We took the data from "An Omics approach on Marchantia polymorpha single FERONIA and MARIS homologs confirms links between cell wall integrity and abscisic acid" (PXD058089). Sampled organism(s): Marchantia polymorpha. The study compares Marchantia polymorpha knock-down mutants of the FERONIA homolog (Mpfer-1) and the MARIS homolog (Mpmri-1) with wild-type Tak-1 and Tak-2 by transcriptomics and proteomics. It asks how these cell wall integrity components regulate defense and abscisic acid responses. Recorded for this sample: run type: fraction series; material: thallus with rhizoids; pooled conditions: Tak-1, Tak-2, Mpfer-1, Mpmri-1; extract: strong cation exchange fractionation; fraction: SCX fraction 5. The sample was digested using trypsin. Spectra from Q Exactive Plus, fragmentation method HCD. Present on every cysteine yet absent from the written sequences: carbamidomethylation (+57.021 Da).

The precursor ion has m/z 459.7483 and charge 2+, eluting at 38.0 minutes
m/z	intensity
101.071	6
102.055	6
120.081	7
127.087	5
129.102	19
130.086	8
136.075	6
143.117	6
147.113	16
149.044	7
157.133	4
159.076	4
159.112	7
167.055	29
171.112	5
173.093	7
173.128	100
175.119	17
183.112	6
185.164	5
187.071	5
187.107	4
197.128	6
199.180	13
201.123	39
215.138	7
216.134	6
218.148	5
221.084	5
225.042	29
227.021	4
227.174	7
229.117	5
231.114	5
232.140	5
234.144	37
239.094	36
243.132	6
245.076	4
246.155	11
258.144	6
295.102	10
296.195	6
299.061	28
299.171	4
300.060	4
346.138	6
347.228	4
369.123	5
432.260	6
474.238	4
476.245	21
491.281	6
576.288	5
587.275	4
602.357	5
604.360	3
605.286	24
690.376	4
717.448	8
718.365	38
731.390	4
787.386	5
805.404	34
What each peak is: a2 = 173.128; b2 = 201.123; y6 = 718.365; y7 = 805.404; y5 = 605.286; y4 = 476.245; y1 = 175.119; y2 = 246.155; int. LE-CO = 215.138; int. LE = 243.132; imm E = 102.055; b2-H2O = 183.112; b3-H2O = 296.195; y7-H2O = 787.386; y5-H2O = 587.275
Interpretation: LSLETEAR - almost certain, 99%
Modifications: none; Elemental formula: C38H67N11O15; Monoisotopic mass: 917.4818 Da; Precursor mass error: +0.3 ppm; Backbone bonds with an ion: 6 of 7; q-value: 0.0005; Source protein: Uncharacterized protein (AXG93_4170s1040, A0A176VML5); Residues: 1969-1976